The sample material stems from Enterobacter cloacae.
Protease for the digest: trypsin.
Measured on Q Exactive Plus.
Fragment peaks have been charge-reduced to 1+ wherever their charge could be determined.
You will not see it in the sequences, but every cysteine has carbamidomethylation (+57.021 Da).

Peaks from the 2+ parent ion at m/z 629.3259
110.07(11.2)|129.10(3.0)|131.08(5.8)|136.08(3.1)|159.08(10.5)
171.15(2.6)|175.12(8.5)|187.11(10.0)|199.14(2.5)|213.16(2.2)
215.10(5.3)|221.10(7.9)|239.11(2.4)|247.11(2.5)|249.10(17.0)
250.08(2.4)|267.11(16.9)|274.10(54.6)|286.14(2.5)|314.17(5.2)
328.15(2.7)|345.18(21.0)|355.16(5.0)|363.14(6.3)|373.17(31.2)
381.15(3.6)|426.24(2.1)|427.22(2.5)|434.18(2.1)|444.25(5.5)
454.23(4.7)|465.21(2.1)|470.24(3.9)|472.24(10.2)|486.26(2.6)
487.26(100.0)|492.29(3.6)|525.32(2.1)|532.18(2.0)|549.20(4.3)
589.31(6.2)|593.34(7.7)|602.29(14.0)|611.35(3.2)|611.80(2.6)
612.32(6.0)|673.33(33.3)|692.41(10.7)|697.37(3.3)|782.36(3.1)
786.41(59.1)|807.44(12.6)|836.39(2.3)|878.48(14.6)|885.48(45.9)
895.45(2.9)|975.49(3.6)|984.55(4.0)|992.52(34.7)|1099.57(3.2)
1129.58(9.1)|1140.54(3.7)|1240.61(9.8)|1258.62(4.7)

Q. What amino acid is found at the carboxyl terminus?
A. The residue is arginine (R).

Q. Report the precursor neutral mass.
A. 1256.637 Da, i.e. (m/z − 1.00728) × 2.

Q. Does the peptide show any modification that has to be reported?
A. No, there is none to report.

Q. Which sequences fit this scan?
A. SADVVLADPNTR
Assignment confidence: very strong

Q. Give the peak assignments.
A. {"y1": 175.12, "y4": 487.26, "y5": 602.29, "y6": 673.33, "y7": 786.41, "y8": 885.48, "y9": 984.55, "y10": 1099.57, "b2": 159.08, "b3": 274.10, "b4": 373.17, "b5": 472.24, "y4-NH3": 470.24, "b4-H2O": 355.16, "b5-H2O": 454.23, "a2": 131.08, "a4": 345.18, "a5": 444.25, "VV-CO internal": 171.15, "DV-CO internal": 187.11, "VV internal": 199.14, "VL internal": 213.16, "DV internal": 215.10, "ADV internal": 286.14, "DVV internal": 314.17}